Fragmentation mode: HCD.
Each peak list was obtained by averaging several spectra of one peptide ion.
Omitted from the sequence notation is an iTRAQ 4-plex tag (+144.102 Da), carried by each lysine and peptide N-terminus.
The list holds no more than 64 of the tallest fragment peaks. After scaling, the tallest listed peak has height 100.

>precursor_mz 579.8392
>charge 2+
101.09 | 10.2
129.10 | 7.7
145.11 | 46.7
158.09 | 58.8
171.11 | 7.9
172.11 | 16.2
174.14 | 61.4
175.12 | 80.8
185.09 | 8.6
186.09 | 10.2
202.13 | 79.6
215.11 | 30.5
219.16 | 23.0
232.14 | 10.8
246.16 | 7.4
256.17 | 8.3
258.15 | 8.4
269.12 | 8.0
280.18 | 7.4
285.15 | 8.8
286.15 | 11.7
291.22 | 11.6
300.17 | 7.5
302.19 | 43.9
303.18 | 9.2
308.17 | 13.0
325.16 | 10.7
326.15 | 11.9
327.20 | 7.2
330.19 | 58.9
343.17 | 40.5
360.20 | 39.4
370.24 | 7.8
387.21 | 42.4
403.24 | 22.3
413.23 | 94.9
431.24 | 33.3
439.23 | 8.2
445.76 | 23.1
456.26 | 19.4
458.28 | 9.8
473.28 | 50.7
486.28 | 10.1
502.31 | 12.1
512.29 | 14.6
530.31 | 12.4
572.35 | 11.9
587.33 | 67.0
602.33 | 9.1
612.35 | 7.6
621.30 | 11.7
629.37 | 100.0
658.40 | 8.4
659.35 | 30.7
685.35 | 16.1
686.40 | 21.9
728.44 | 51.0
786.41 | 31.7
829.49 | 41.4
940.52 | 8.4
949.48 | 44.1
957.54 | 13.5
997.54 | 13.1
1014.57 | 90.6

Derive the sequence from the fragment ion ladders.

Precursor neutral mass is 1157.664 Da (m/z 579.8392, charge state 2+).

y-ion ladder, read starting at the C-terminus, from H2O plus a proton (19.018):
y1 175.12: +156.10 = R
y2 232.14: +57.02 = G
y3 303.18: +71.04 = A
y4 360.20: +57.02 = G
y5 473.28: +113.08 = L/I
y6 572.35: +99.07 = V
y7 629.37: +57.02 = G
y8 728.44: +99.07 = V
y9 829.49: +101.05 = T
y10 957.54: +128.05 = Q
End of the y ladder to MH+: 201.13 = G with the terminal +144.10

For the b series, read from the N-terminus and start from a proton (1.007):
b1 202.13: +201.12 = G with the terminal +144.10
b2 330.19: +128.06 = Q
b3 431.24: +101.05 = T
b4 530.31: +99.07 = V
b5 587.33: +57.02 = G
b6 686.40: +99.07 = V

Spectrum assigned to GQTVGVIGAGR (calc. 1157.664 Da). The masses do not tell L from I, so that choice is not read from the ladders.

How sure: confident
Fragment ions: 145.11 (cleaved tag), 158.09 (y1-NH3), 171.11 (IG internal), 174.14 (a1), 175.12 (y1), 186.09 (GAG internal), 202.13 (b1), 215.11 (y2-NH3), 232.14 (y2), 256.17 (VGV internal), 258.15 (TVG internal), 286.15 (y3-NH3), 302.19 (a2), 303.18 (y3), 327.20 (GVIG internal), 330.19 (b2), 343.17 (y4-NH3), 360.20 (y4), 403.24 (a3), 413.23 (b3-H2O), 431.24 (b3), 456.26 (y5-NH3), 473.28 (y5), 502.31 (a4), 512.29 (b4-H2O), 530.31 (b4), 572.35 (y6), 587.33 (b5), 612.35 (y7-NH3), 629.37 (y7), 658.40 (a6), 686.40 (b6), 728.44 (y8), 829.49 (y9), 940.52 (y10-NH3), 957.54 (y10)